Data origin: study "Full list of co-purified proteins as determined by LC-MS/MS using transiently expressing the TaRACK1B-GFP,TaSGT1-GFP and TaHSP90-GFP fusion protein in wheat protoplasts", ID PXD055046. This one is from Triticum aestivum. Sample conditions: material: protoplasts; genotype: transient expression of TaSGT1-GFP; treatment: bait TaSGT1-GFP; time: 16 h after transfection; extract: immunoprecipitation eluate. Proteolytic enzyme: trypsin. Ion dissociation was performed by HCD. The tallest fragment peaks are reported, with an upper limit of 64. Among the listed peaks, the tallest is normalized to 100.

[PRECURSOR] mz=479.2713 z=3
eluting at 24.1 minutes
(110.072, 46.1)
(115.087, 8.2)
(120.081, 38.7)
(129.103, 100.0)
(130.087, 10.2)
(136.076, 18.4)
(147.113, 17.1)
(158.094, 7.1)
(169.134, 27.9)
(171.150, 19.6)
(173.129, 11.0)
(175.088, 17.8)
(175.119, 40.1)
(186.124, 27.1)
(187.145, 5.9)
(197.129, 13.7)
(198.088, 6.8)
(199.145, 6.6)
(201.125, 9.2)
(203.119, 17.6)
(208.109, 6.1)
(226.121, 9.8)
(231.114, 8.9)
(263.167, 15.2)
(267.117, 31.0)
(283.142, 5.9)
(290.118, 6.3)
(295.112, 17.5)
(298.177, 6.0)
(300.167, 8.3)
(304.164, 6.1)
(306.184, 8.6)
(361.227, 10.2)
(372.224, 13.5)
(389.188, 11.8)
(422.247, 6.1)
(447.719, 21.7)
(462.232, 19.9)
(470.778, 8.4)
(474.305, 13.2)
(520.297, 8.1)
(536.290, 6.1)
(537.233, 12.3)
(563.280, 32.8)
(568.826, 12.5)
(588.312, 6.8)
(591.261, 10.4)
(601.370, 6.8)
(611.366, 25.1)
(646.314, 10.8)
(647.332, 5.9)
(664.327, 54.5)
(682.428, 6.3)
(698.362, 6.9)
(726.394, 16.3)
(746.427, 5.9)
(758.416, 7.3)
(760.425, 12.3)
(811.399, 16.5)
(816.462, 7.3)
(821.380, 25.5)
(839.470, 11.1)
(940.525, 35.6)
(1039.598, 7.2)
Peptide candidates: {"GKNPVTLDHISVR": "weak", "GKNPVTLDHLSVR": "weak"}
Mass alone cannot separate the I and L versions.
Precursor neutral mass: 1434.792 Da
Annotation under the best match: immonium H at 110.072, y1 at 175.119, y8 at 940.525, b2 at 186.124, y5 at 611.366, y6 at 726.394, y4 at 474.305, y10^2 at 568.826, y7 at 839.470, y5^2 at 306.184, b3 at 300.167, y9^2 at 520.297, y9 at 1039.598, y1-NH3 at 158.094, int PVT at 298.177, b3-NH3 at 283.142